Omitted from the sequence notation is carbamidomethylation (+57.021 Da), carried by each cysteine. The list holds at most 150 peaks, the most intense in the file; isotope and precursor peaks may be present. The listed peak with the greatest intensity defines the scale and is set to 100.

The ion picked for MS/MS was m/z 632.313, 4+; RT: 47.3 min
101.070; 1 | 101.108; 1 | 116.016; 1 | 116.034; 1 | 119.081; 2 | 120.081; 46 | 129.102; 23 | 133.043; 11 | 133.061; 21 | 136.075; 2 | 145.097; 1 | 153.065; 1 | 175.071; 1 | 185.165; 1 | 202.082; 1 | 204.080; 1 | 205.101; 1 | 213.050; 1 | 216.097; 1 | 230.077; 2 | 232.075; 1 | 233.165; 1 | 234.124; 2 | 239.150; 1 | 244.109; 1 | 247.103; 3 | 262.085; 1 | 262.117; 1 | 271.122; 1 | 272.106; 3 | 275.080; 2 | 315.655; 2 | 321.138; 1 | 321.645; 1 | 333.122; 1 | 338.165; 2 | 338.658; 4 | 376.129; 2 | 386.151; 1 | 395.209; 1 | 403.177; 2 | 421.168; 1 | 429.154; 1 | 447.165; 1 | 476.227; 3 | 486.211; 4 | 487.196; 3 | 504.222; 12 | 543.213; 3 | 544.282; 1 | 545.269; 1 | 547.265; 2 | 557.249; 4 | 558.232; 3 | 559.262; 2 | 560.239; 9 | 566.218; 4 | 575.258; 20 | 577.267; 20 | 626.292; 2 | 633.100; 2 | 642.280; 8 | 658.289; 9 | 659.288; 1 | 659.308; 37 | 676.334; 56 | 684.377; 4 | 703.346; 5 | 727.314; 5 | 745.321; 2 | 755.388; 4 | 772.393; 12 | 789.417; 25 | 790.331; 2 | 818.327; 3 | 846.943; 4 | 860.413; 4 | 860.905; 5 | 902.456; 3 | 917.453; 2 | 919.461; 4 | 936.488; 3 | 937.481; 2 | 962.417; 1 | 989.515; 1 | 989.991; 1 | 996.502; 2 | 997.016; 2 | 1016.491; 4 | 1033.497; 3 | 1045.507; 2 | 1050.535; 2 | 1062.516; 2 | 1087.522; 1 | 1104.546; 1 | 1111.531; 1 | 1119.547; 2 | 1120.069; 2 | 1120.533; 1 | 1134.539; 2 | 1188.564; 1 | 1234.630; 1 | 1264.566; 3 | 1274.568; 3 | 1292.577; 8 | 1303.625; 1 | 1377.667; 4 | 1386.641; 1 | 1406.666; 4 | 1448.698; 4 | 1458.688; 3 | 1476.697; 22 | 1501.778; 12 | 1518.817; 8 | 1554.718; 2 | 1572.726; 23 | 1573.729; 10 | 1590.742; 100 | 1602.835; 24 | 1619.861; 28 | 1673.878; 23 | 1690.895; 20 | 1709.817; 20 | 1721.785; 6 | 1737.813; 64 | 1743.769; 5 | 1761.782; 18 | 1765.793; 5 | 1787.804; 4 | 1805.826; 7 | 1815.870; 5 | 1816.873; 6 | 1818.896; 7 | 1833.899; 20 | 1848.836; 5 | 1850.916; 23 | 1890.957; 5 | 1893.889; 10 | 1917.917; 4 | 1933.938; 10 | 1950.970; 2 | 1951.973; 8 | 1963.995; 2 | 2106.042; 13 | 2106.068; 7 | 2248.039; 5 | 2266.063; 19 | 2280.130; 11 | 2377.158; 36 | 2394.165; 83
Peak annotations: 101.070 imm(Q), 101.108 a(1), 116.034 y(1)-17, 120.081 imm(F), 133.043 imm(C(cam)), 133.061 y(1), 175.071 internal SS, 202.082 internal SN, 204.080 internal CA-28, 216.097 internal NT, 230.077 y(2)-17, 232.075 internal CA, 234.124 internal NF-28, 247.103 y(2), 262.085 internal TC, 262.117 internal NF, 271.122 b(2)-18, 272.106 b(2)-17, 275.080 internal CN, 333.122 internal ATC, 338.658 b(6)^2+, 376.129 internal CNT, 386.151 b(3)-17, 395.209 y(7)^2+, 403.177 b(3), 421.168 y(4), 447.165 internal CNTA, 476.227 a(4), 486.211 b(4)-18, 487.196 b(4)-17, 504.222 b(4), 547.265 a(5), 557.249 b(5)-18, 558.232 b(5)-17, 559.262 y(5)-18, 560.239 y(5)-17, 575.258 b(5), 577.267 y(5), 658.289 b(6)-18, 659.288 b(6)-18 M+1, 659.308 y(6)-17, 676.334 y(6), 772.393 y(7)-17, 789.417 y(7), 818.327 b(7)-18, 860.413 b(15)-18^2+, 919.461 y(8)-17, 936.488 y(8), 1033.497 y(9)-17, 1050.535 y(9), 1104.546 y(10)-17, 1119.547 y(20)^2+, 1274.568 b(11)-18, 1292.577 b(11), 1448.698 a(13), 1458.688 b(13)-18, 1476.697 b(13), 1501.778 y(13)-17, 1518.817 y(13), 1572.726 b(14)-18, 1573.729 b(14)-18 M+1, 1590.742 b(14), 1602.835 y(14)-17, 1619.861 y(14), 1673.878 y(15)-17, 1690.895 y(15), 1709.817 a(15), 1737.813 b(15), 1850.916 b(16), 1951.973 y(17), 2106.042 y(19)-18, 2106.068 b(18), 2280.130 b(20), 2377.158 b(21)-17, 2394.165 b(21)
Best match: KCNTATCATQRLANFLVRSSNN
Confidence: 99%
Chemical formula: C102H172N36O35S2
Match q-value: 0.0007
Organism: Mus musculus
Stretches of unproven order: K1-C2, Q10-R11, L12-A13

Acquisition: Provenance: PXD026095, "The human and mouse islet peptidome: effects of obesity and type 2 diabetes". The study's record names Homo sapiens and Mus musculus. Protease: none. For these measurements the instrument was Q Exactive.